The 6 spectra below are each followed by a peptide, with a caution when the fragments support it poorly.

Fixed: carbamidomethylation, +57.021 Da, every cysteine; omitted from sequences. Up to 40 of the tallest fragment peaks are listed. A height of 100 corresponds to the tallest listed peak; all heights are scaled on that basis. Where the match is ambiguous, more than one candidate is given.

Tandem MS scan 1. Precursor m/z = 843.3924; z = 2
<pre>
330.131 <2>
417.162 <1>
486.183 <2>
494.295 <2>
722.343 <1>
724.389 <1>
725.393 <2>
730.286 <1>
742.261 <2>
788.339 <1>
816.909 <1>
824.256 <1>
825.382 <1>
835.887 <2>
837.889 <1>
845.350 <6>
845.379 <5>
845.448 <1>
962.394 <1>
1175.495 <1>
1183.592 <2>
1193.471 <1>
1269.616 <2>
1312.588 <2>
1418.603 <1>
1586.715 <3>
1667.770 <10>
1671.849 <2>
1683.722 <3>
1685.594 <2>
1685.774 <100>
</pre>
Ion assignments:
- b3, 330.131
- b4, 417.162
- b5-H2O, 486.183
- y4, 494.295
- y6, 724.389
- b8, 962.394
- y10, 1269.616
- y13, 1586.715
- parent, 1685.774
Peptide: VDDSSEDK(+86.04)TEFTVK (40%); something else (60%)
Neutral mass: 1684.770 Da

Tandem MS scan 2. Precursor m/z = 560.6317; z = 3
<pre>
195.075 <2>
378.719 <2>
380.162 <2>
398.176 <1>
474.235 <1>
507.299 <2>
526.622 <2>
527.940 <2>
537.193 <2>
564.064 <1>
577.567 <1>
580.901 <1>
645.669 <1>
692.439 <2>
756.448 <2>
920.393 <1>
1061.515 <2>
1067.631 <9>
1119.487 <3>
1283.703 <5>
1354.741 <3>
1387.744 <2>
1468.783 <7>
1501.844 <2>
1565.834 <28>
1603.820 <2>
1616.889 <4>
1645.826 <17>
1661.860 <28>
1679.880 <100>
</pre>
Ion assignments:
- b2-NH3, 195.075
- y6, 756.448
- y8, 1067.631
- y10, 1283.703
- y11, 1354.741
- y12, 1468.783
- y13-CH4SO, 1501.844
- y13, 1565.834
- parent, 1679.880
Peptide: NPNASEPK(+86.04)HLLVM(+15.99)K (85%); something else (15%)
Backbone bonds with an ion: 6 of 13
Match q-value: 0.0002
Protein match: Sodium/potassium-transporting ATPase subunit alpha-1 (Atp1a1, Q8VDN2)
Residues: 495-508
Neutral mass: 1678.873 Da

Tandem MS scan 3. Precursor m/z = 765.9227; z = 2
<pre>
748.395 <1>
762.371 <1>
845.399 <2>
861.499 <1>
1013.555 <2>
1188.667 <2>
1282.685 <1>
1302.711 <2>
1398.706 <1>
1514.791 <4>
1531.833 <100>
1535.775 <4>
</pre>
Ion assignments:
- y8, 1013.555
Peptide: KIEFPLPDEKTK(+86.04) (25%); KIEFPLPDEK(+86.04)TK (10%); something else (65%)
Localization is not certain.
Neutral mass: 1529.831 Da

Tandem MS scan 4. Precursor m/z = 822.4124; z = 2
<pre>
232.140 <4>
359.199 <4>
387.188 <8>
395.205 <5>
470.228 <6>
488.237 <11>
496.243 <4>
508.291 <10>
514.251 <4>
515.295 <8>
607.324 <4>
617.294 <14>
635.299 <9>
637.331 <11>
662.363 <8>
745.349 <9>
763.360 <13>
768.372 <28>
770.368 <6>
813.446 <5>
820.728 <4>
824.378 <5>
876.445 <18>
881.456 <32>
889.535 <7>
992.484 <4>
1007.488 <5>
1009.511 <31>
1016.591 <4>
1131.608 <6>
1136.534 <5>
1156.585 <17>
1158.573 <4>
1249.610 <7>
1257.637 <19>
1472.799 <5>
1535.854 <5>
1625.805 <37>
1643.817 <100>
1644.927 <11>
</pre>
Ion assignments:
- y2, 232.140
- b3, 387.188
- y3, 395.205
- b4-H2O, 470.228
- b4, 488.237
- y4, 508.291
- b5-H2O, 617.294
- b5, 635.299
- y5, 637.331
- b6-H2O, 745.349
- b6, 763.360
- y6, 768.372
- b7, 876.445
- y7, 881.456
- y8-NH3, 992.484
- b8, 1007.488
- y8, 1009.511
- b9, 1136.534
- y9, 1156.585
- b10, 1249.610
- y10, 1257.637
- parent, 1643.817
Peptide: DGK(+86.04)TFQLMELYGR (70%); something else (30%)
Neutral mass: 1642.810 Da

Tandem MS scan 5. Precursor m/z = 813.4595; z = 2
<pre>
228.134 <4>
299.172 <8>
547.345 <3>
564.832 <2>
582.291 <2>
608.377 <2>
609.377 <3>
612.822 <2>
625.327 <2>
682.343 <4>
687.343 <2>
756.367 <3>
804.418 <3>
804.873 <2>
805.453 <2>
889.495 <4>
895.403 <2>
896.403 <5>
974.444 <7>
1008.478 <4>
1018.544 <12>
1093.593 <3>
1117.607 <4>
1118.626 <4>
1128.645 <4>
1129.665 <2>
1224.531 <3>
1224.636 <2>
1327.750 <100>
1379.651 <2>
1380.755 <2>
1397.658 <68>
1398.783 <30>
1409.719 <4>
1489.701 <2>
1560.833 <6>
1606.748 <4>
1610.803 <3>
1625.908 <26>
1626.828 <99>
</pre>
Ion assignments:
- b2, 228.134
- b3, 299.172
- y4, 547.345
- b6, 608.377
- y7, 889.495
- y8, 1018.544
- y9, 1117.607
- y11, 1327.750
- y12, 1398.783
- parent, 1625.908
Peptide: NLAPLVEDVQSKVK(+86.04) (45%); NLAPLVEDVQSK(+86.04)VK (40%)
Localization is not certain.
Protein match: Apolipoprotein A-IV (Apoa4, P06728)
Residues: 266-279
Neutral mass: 1624.904 Da

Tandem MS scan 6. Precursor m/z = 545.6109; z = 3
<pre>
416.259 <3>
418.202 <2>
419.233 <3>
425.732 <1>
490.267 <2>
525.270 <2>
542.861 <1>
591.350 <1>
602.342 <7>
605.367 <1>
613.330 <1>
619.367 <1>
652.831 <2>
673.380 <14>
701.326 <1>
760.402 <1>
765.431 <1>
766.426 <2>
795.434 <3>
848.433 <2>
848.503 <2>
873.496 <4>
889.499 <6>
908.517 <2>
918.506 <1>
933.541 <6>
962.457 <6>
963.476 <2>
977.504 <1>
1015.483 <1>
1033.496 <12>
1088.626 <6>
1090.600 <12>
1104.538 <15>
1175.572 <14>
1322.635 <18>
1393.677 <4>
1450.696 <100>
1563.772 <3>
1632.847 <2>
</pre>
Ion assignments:
- y4, 613.330
- y5, 760.402
- y7, 962.457
- y8-H2O, 1015.483
- y8, 1033.496
- y9, 1104.538
- y10, 1175.572
- y11, 1322.635
- y12, 1393.677
- y13, 1450.696
- y14, 1563.772
Peptide: AIGAFAAADSFDHK(+86.04)K (85%); something else (15%)
Backbone bonds with an ion: 10 of 14
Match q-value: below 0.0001
Protein match: Parvalbumin alpha (Pvalb, P32848)
Residues: 15-29
Neutral mass: 1633.811 Da

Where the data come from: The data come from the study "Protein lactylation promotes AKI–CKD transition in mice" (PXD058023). Species of origin: Mus musculus. Protein cleavage by trypsin. The spectra were recorded on timsTOF Pro. Peaks come from MaxQuant's processed lists, in which most multiply charged fragments are given as 1+.